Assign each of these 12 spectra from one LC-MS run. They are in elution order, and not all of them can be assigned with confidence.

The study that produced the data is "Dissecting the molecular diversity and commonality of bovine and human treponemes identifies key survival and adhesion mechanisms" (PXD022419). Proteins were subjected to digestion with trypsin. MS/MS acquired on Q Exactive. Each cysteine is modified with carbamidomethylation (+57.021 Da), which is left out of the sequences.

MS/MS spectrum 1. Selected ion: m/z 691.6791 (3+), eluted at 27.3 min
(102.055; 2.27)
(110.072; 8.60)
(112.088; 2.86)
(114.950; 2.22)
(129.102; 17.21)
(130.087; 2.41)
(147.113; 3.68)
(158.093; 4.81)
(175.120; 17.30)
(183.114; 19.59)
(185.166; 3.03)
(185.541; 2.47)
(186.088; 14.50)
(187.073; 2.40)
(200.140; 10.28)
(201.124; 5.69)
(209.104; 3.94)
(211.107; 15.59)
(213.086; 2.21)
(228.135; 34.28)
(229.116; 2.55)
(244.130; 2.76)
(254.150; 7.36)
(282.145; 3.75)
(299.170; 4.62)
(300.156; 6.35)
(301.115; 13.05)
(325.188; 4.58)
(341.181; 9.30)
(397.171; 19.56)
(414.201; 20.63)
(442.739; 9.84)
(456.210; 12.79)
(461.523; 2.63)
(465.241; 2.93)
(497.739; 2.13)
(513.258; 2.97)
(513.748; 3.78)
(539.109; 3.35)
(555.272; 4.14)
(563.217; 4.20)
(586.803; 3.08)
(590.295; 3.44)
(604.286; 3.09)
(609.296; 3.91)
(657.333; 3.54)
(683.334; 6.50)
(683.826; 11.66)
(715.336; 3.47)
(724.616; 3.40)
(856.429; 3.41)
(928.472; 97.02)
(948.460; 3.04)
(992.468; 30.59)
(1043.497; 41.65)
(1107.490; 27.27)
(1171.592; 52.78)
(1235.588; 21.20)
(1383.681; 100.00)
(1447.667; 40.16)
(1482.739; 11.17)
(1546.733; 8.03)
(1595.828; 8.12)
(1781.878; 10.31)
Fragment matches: {"y1": 175.120, "y8": 992.468, "y9": 1107.490, "y10": 1235.588, "y12": 1447.667, "y13": 1546.733, "b2": 228.135, "b3": 299.170, "b4": 414.201, "y1-NH3": 158.093, "y5-NH3": 657.333, "y8-CH4SO": 928.472, "y9-CH4SO": 1043.497, "y10-CH4SO": 1171.592, "y10-H2O^2+": 609.296, "y12-H2O^2+": 715.336, "y13-CH4SO": 1482.739, "y14-CH4SO": 1595.828, "y16-CH4SO": 1781.878, "b2-NH3": 211.107, "b3-NH3": 282.145, "b4-NH3": 397.171, "a2": 200.140, "int(ADI)": 300.156, "int(NAD)": 301.115, "int(PDK)": 341.181, "int(PDKN[+0.9840])": 456.210, "immonium R-NH3": 112.088}
Suggested sequence: LNADIVPDKN[+0.9840]GNM[+15.9949]TQNRR (95%)

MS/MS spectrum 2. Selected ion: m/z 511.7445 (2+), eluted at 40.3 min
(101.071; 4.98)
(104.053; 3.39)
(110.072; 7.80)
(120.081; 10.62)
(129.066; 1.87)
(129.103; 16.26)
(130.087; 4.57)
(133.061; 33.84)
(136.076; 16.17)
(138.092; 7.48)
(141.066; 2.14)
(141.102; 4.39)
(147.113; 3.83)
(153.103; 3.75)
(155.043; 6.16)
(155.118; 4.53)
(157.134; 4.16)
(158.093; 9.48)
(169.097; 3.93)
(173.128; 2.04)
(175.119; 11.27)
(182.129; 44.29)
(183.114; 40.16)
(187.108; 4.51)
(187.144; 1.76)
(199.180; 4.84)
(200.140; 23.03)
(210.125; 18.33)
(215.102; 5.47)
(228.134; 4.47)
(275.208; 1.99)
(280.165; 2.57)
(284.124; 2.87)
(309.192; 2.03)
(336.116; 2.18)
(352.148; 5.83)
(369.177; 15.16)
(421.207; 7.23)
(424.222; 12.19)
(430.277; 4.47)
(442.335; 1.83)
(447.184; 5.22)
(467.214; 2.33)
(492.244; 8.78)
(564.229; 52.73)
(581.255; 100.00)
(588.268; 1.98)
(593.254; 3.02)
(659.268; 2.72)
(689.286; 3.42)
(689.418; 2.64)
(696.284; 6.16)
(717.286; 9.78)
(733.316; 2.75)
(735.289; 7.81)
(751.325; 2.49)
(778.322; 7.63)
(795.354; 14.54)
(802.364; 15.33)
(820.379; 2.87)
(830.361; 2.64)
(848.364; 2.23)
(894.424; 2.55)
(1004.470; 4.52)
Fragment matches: {"y1": 133.061, "y5": 581.255, "y6": 696.284, "y7": 795.354, "y8": 894.424, "b2": 228.134, "y5-NH3": 564.229, "y7-NH3": 778.322, "b2-H2O": 210.125, "b3-H2O": 309.192, "b4-H2O": 424.222, "b6-NH3": 659.268, "a1": 101.071, "a2": 200.140, "int(VD-CO)": 187.108, "int(VD)": 215.102, "int(PD[+21.9819]T)": 336.116, "int(D[+21.9819]TL)": 352.148}
Suggested sequence: QVVDPDTLN, carrying a sodium ion in place of a proton (+21.982 Da) at an undetermined site (90%)

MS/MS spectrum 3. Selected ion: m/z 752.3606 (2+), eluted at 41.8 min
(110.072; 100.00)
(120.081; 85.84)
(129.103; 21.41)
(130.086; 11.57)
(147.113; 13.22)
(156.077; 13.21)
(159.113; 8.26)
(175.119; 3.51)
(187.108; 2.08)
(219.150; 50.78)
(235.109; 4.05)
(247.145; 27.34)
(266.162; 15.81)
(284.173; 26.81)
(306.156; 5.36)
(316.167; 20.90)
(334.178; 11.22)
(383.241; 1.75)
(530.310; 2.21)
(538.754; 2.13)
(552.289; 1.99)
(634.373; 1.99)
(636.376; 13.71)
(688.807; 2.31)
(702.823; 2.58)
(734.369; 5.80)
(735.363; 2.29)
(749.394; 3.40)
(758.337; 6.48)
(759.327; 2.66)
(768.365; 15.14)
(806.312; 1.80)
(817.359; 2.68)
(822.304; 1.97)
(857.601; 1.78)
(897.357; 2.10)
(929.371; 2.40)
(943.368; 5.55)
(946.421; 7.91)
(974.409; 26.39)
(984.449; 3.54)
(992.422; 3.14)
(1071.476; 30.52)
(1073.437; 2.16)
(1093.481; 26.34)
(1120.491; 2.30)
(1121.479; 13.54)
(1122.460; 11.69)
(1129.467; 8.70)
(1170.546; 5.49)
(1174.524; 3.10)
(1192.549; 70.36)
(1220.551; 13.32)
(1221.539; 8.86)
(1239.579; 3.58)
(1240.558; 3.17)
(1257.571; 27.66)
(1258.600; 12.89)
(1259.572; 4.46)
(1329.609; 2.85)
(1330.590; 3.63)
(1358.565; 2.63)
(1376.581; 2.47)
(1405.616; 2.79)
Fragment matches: {"y1": 147.113, "y2": 284.173, "y3": 383.241, "y4": 530.310, "y6": 768.365, "y8": 984.449, "y9": 1071.476, "y10": 1170.546, "y11": 1257.571, "y12^2+": 702.823, "b2": 247.145, "b3": 334.178, "b9": 974.409, "b10": 1121.479, "b11": 1220.551, "y1-H2O": 129.103, "y1-NH3": 130.086, "y2-H2O": 266.162, "y11-NH3": 1240.558, "b3-H2O": 316.167, "a2": 219.150, "a9": 946.421, "a10": 1093.481, "a11": 1192.549, "int(SV-CO)": 159.113, "int(SV)": 187.108, "int(FS)": 235.109, "immonium H": 110.072, "immonium F": 120.081}
Suggested sequence: VFSVSTDSEFVHK plus a sodium ion in place of a proton (+21.982 Da), site not determined (90%)

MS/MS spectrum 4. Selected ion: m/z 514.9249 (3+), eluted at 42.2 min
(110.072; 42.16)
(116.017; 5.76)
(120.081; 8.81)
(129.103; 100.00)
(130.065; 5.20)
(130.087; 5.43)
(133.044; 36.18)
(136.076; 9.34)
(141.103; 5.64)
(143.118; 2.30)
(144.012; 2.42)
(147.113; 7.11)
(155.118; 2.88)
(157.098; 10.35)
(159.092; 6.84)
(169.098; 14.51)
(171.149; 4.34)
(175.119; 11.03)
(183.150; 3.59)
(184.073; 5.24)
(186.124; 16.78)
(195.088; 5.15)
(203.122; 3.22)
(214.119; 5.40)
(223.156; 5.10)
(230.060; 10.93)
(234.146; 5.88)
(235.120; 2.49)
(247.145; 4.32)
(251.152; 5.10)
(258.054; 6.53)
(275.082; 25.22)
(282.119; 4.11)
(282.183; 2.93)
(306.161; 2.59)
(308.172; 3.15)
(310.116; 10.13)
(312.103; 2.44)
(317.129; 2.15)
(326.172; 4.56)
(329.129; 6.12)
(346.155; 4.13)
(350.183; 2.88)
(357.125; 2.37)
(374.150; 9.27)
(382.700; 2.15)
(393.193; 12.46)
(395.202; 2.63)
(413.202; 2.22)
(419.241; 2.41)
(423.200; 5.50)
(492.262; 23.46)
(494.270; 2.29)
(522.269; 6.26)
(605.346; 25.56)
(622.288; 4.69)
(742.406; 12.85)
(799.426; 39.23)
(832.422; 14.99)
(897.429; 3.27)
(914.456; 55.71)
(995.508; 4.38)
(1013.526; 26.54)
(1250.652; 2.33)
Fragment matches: {"y1": 175.119, "y2": 306.161, "y3": 393.193, "y4": 492.262, "y5": 605.346, "y6": 742.406, "y7": 799.426, "y8": 914.456, "y9": 1013.526, "b2": 157.098, "b3": 317.129, "y8-NH3": 897.429, "y9-H2O": 995.508, "a2": 129.103, "int(NV-CO)": 186.124, "int(GH)": 195.088, "int(NV)": 214.119, "int(HL-CO)": 223.156, "int(HL)": 251.152, "int(CN)": 275.082, "int(GHL)": 308.172, "int(N[+0.9840]GH)": 310.116, "int(VCN)": 374.150, "int(N[+0.9840]GHL)": 423.200, "immonium H": 110.072, "immonium C(cam)": 133.044}
Suggested sequence: GVCNVVN[+0.9840]GHLVSMR (99%)

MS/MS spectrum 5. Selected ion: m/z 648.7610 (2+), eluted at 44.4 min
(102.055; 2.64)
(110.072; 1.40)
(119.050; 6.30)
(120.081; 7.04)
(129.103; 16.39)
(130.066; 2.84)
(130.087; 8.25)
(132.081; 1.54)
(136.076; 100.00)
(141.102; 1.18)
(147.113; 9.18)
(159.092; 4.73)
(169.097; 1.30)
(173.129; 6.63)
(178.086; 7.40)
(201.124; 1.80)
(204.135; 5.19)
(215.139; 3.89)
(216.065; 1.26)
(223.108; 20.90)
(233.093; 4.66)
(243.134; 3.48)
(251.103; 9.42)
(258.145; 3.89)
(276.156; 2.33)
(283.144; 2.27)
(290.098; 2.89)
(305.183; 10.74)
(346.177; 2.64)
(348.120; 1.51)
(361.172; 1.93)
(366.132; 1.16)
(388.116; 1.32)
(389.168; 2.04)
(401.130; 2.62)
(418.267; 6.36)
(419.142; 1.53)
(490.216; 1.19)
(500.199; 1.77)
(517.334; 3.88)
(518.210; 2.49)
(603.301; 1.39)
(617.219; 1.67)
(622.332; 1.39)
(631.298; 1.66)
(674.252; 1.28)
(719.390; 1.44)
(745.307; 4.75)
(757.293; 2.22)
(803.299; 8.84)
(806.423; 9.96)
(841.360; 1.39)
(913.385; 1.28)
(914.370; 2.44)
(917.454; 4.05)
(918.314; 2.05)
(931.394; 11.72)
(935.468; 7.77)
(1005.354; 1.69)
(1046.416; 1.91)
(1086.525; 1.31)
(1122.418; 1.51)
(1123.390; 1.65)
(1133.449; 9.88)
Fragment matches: {"y1": 147.113, "y2": 276.156, "y6": 745.307, "y7": 931.394, "y8": 1046.416, "y9": 1133.449, "b2": 251.103, "b3": 366.132, "y1-H2O": 129.103, "y1-NH3": 130.087, "y2-H2O": 258.145, "y7-H2O": 913.385, "y7-NH3": 914.370, "b2-H2O": 233.093, "b3-H2O": 348.120, "a2": 223.108, "immonium E": 102.055, "immonium F": 120.081, "immonium Y": 136.076, "immonium W": 159.092}
Suggested sequence: YSDWGEFNEK + a sodium ion in place of a proton (+21.982 Da) (site open) (90%)

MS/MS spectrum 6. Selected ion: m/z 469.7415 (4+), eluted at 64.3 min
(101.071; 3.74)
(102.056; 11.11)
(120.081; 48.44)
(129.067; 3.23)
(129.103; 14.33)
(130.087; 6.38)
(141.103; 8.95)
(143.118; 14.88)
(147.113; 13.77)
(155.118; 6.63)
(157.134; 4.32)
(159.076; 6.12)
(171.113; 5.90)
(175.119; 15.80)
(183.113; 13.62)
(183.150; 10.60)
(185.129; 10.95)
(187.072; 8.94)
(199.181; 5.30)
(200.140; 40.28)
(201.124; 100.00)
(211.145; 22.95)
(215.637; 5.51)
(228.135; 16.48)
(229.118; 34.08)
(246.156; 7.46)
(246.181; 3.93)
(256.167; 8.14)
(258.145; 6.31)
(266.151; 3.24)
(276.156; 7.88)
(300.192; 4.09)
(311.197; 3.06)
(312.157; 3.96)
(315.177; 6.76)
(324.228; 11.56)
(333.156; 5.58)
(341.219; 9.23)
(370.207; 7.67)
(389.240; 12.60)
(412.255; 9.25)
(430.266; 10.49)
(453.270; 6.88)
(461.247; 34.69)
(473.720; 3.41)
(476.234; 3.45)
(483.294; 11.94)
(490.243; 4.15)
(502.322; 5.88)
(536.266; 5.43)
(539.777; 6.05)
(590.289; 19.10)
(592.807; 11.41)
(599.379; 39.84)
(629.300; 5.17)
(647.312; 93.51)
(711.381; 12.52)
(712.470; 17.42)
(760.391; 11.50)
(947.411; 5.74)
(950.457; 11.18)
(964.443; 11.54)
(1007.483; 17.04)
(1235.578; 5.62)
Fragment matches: {"y1": 147.113, "y2": 246.181, "y4": 430.266, "y4^2+": 215.637, "b2": 129.067, "b9": 950.457, "b10": 1007.483, "b12": 1235.578, "y1-H2O": 129.103, "y1-NH3": 130.087, "y4-H2O": 412.255, "a2": 101.071, "immonium E": 102.056}
Suggested sequence: AGIESIIIDGVEPNPSVK and a calcium ion in place of two protons (+37.947 Da), position not fixed by the fragments (40%); or PLISCRAQNERFAGEK (10%)

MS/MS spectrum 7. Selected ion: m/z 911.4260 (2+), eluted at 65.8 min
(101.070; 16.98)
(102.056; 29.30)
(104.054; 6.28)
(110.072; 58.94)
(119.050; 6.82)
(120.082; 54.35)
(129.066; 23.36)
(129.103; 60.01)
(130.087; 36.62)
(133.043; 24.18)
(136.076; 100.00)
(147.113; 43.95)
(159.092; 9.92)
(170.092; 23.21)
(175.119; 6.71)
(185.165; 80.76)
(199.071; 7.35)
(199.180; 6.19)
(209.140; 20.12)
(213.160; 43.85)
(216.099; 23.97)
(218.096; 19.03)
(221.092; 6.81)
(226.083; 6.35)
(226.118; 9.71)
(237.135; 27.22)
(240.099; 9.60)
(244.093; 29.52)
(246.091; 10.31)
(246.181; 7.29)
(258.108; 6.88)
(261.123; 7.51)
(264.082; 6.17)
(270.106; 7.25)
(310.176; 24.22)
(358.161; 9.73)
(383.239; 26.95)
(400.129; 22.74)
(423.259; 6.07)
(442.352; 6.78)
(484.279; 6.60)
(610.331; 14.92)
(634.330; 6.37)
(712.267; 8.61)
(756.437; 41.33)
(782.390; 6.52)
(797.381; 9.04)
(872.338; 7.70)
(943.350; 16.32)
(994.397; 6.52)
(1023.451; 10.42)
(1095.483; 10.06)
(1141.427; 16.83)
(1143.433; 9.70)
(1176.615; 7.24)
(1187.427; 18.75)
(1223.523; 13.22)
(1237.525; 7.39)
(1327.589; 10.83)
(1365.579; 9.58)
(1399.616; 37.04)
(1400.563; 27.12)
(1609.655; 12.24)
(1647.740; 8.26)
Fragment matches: {"y1": 147.113, "y2": 310.176, "y3": 423.259, "y8": 1023.451, "y10": 1223.523, "y14": 1609.655, "b2": 213.160, "y1-H2O": 129.103, "y1-NH3": 130.087, "a2": 185.165, "int(DAA)": 258.108, "int(LED)": 358.161, "immonium Q": 101.070, "immonium E": 102.056, "immonium M": 104.054, "immonium F": 120.082, "immonium Y": 136.076}
Suggested sequence: VLEDAAEAFGMQDLYK and a sodium ion in place of a proton (+21.982 Da), position not fixed by the fragments (40%)

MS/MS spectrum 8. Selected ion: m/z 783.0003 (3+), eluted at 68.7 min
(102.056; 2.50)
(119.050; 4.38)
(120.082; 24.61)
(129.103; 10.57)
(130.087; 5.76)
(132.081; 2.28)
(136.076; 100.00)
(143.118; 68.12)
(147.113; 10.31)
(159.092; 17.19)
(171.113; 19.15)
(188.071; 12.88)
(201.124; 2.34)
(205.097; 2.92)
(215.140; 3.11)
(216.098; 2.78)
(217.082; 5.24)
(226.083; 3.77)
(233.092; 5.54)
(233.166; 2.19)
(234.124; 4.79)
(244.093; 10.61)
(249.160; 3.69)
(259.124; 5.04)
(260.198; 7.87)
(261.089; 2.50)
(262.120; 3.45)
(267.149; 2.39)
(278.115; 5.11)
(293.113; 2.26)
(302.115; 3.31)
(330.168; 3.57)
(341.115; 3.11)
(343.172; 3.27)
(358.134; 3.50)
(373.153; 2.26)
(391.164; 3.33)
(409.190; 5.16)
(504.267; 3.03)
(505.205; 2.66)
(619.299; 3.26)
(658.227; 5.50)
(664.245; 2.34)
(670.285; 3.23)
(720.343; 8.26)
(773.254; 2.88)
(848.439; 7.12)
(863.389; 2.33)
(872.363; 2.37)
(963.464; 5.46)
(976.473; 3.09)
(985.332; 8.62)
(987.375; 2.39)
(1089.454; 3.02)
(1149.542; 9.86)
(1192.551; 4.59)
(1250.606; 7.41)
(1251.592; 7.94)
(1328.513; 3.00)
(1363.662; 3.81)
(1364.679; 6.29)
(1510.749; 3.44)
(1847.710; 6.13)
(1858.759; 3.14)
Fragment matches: {"y1": 205.097, "y4": 505.205, "y6": 773.254, "y8": 985.332, "y11^2+": 664.245, "y15": 1847.710, "b2": 171.113, "y2-NH3": 302.115, "a2": 143.118, "int(VT)": 201.124, "int(TD)": 217.082, "int(YE)": 293.113, "int(TDL)": 330.168, "int(DAR)": 343.172, "immonium E": 102.056, "immonium Y": 136.076, "immonium W": 159.092}
Suggested sequence: AVTDLYEIDARDPDDMADNW and a sodium ion in place of a proton (+21.982 Da), position not fixed by the fragments (40%)

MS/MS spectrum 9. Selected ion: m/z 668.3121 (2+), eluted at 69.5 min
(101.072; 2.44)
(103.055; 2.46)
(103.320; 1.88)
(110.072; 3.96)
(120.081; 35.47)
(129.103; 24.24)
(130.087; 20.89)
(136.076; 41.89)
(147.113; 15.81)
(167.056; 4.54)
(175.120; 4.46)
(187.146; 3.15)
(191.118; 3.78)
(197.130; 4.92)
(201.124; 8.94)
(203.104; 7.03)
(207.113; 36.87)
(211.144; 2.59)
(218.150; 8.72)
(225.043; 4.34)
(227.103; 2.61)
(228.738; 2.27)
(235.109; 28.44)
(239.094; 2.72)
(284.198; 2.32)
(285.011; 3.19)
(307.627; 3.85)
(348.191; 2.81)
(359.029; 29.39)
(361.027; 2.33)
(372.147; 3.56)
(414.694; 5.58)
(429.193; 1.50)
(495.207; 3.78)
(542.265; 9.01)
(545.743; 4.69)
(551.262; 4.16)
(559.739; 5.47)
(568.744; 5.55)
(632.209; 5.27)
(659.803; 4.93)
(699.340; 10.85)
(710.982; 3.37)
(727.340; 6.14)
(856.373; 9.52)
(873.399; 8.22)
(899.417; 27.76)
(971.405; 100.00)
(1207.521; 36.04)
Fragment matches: {"y1": 147.113, "y2": 218.150, "y9^2+": 551.262, "b2": 235.109, "b3": 348.191, "b6": 727.340, "b7": 856.373, "b8": 971.405, "y1-H2O": 129.103, "y1-NH3": 130.087, "y2-NH3": 201.124, "a2": 207.113, "a6": 699.340, "precursor-NH3^2+": 659.803, "immonium F": 120.081, "immonium Y": 136.076}
Suggested sequence: AYLLDLEDFAK and a calcium ion in place of two protons (+37.947 Da), position not fixed by the fragments (90%)

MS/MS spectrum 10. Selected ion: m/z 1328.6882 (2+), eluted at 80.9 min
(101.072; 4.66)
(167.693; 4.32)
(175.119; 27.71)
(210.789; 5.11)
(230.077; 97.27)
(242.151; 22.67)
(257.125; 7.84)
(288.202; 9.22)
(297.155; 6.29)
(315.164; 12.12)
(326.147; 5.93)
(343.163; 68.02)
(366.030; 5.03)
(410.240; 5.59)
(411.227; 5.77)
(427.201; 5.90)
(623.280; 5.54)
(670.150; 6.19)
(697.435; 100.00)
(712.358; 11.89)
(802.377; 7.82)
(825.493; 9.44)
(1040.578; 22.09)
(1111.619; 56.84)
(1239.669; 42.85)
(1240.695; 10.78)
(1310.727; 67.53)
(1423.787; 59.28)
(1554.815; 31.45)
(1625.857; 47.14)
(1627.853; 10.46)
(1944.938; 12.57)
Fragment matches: {"y1": 175.119, "y2": 288.202, "y6": 697.435, "y7": 825.493, "y9": 1040.578, "y10": 1111.619, "y11": 1239.669, "y12": 1310.727, "y13": 1423.787, "y14": 1554.815, "y15": 1625.857, "b2": 230.077, "b3": 343.163, "b6": 712.358, "a3": 315.164, "int(LQ)": 242.151, "int(QQ)": 257.125, "int(PQA)": 297.155, "int(PQAI)": 410.240, "immonium Q": 101.072}
Suggested sequence: N[+0.9840]NILQQSTMAMLAQANTQPQAILR (60%); or NN[+0.9840]ILQQSTMAMLAQANTQPQAILR (40%)

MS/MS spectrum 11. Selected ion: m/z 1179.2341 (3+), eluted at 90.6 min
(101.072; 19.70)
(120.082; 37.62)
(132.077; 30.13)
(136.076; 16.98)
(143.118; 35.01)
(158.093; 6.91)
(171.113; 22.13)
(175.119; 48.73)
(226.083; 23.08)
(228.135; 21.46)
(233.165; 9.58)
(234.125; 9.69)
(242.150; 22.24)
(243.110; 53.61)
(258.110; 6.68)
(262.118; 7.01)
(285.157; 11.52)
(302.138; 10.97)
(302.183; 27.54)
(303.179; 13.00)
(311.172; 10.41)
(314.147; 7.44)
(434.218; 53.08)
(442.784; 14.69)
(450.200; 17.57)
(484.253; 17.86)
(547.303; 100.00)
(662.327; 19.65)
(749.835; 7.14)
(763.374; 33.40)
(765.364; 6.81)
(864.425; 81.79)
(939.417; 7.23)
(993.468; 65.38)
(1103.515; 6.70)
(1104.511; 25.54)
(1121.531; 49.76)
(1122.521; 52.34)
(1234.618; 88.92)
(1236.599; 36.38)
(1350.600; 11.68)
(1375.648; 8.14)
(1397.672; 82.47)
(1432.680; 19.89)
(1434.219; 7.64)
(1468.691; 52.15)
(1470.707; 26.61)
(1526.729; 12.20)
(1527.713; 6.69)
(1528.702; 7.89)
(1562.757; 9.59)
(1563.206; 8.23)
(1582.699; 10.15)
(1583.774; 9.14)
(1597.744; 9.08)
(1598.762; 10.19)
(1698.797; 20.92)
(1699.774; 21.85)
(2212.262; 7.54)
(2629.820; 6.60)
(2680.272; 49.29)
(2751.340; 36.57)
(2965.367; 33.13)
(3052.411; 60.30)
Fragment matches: none made
Suggested sequence: unassigned

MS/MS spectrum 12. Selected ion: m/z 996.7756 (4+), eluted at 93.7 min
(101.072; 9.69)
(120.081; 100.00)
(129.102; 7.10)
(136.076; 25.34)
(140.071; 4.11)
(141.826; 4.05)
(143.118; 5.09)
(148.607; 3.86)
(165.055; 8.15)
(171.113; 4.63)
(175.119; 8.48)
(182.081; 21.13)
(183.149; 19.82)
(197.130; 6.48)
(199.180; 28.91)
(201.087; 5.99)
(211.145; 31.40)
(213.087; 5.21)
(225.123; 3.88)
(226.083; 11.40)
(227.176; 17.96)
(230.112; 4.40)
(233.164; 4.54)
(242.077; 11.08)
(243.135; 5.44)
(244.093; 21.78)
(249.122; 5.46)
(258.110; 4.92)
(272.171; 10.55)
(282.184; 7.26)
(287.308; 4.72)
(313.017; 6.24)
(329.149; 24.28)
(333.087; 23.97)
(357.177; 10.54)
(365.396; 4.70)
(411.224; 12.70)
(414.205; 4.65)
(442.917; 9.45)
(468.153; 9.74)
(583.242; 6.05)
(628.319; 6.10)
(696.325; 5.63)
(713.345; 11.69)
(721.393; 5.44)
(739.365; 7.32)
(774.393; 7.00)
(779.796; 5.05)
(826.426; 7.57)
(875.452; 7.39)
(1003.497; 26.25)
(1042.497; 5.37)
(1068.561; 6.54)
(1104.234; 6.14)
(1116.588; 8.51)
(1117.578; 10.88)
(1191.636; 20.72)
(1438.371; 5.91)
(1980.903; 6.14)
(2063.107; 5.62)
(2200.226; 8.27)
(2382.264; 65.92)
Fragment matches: {"y1": 175.119, "y2": 272.171, "y7": 774.393, "y8": 875.452, "y9": 1003.497, "y10": 1116.588, "b2": 227.176, "a2": 199.180, "int(DAA)": 258.110, "immonium Q": 101.072, "immonium F": 120.081}
Suggested sequence: ILSPDAALASILVQTKDPFDQAAMQEIIQTGMSNLPR picked at isotope +1 (60%)